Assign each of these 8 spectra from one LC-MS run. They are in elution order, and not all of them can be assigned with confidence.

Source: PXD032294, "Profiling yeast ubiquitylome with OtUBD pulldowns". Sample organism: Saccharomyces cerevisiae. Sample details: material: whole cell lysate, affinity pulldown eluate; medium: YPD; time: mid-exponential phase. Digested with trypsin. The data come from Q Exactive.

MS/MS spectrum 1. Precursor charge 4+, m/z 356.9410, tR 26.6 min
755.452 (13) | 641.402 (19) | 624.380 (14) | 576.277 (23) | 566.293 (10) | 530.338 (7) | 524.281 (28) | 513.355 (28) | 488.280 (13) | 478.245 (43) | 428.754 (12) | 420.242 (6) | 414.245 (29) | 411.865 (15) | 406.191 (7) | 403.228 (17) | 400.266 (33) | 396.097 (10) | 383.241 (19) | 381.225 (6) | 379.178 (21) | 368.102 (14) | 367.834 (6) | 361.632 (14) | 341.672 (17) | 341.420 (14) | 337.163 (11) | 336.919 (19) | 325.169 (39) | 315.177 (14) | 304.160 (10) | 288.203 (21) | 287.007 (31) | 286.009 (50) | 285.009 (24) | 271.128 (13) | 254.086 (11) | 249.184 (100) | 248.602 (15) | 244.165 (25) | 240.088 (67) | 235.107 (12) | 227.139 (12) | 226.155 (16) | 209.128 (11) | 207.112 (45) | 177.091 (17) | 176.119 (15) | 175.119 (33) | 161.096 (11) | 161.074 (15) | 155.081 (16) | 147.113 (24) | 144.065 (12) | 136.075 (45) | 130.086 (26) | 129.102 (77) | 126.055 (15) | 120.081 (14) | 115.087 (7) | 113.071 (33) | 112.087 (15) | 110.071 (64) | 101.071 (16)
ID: unidentified

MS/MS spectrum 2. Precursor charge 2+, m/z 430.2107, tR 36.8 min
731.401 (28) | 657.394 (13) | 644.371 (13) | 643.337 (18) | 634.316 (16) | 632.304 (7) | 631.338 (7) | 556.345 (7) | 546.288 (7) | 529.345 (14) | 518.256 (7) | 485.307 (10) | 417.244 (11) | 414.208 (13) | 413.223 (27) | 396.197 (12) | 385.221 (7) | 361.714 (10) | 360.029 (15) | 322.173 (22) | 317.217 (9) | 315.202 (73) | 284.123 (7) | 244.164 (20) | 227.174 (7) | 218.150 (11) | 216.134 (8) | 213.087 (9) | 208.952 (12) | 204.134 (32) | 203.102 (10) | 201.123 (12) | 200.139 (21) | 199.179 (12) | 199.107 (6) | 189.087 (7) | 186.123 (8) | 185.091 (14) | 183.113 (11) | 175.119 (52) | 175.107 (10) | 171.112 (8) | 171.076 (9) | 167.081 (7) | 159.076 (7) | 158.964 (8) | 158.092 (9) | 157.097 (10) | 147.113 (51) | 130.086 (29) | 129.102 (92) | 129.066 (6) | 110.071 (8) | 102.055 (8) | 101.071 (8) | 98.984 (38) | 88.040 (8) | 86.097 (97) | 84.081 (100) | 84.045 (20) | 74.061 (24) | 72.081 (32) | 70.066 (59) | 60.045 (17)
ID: TDPELER (leaning, 75%)
Ions assigned: 70.07 (P immonium); 74.06 (a1); 84.05 (E-H2O immonium); 86.10 (L/I immonium); 88.04 (D immonium); 102.06 (E immonium); 158.09 (y1-NH3); 175.12 (y1); 189.09 (a2); 322.17 (y5++); 417.24 (y3); 546.29 (y4); 643.34 (y5)

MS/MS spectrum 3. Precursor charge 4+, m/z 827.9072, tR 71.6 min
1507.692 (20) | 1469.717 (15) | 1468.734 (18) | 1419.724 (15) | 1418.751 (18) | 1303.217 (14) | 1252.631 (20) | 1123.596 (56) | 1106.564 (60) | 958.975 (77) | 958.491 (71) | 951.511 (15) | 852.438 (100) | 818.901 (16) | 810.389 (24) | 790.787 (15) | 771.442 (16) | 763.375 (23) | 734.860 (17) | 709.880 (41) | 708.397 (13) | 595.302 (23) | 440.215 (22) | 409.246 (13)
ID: no peptide assigned

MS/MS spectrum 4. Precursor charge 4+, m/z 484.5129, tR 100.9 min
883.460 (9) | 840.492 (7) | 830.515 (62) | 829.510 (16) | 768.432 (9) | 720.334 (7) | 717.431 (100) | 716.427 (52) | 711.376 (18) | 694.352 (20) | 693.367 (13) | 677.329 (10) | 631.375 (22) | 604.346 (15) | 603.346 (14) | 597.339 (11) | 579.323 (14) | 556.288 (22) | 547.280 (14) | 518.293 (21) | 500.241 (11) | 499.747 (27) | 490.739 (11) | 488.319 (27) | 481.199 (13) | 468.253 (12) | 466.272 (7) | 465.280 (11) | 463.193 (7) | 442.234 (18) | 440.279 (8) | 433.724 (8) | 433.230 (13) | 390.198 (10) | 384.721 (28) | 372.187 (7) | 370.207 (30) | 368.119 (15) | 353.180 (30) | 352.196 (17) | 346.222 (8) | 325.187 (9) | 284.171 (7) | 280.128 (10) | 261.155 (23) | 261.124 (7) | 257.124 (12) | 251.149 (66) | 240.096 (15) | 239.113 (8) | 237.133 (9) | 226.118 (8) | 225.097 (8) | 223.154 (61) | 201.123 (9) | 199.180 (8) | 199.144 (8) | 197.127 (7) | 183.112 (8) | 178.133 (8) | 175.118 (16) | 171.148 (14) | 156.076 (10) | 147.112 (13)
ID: unknown

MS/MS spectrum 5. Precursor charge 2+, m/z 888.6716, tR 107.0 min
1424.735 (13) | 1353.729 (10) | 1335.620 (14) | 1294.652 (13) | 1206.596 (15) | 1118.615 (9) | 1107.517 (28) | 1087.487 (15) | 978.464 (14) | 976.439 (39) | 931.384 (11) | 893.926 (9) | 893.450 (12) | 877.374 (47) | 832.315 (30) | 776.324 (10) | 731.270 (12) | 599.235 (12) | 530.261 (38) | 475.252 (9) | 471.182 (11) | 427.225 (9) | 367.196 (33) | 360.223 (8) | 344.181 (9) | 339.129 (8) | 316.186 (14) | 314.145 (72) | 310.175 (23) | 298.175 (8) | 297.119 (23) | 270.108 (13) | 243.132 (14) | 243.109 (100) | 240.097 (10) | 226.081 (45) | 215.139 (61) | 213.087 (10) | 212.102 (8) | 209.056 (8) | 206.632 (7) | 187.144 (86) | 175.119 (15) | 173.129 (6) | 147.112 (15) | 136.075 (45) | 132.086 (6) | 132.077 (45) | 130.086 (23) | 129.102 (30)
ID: none found

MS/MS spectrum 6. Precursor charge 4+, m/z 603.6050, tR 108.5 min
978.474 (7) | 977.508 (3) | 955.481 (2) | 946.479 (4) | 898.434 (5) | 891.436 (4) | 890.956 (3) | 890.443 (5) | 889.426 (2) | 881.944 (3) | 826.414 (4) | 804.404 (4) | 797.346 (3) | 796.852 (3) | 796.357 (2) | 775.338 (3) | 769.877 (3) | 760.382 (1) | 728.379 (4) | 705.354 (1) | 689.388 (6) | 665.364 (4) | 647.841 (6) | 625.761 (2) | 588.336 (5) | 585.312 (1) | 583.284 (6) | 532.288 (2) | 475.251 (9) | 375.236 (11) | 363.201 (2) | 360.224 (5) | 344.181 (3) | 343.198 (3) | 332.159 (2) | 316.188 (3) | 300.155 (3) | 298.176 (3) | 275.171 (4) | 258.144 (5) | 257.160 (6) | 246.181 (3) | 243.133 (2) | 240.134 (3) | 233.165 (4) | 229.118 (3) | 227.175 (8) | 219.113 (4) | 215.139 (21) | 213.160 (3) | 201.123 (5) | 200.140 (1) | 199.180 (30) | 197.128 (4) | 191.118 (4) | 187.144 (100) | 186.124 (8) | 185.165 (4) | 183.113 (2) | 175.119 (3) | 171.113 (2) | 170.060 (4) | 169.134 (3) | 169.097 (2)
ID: no confident match

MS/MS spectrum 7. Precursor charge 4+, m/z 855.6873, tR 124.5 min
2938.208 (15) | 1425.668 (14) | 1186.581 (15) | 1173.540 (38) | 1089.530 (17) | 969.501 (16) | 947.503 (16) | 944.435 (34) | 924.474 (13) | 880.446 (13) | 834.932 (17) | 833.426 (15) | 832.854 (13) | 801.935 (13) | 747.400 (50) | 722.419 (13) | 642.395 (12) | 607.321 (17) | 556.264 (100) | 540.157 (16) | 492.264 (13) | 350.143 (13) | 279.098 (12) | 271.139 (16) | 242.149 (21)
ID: no confident match

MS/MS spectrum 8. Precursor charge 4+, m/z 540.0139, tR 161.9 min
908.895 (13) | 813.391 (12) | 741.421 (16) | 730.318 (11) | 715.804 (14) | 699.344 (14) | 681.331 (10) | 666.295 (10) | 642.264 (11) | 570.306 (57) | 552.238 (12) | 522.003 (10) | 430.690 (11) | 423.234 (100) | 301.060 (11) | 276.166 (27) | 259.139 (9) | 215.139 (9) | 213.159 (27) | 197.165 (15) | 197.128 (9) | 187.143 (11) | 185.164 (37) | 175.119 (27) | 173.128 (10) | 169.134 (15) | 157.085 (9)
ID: none found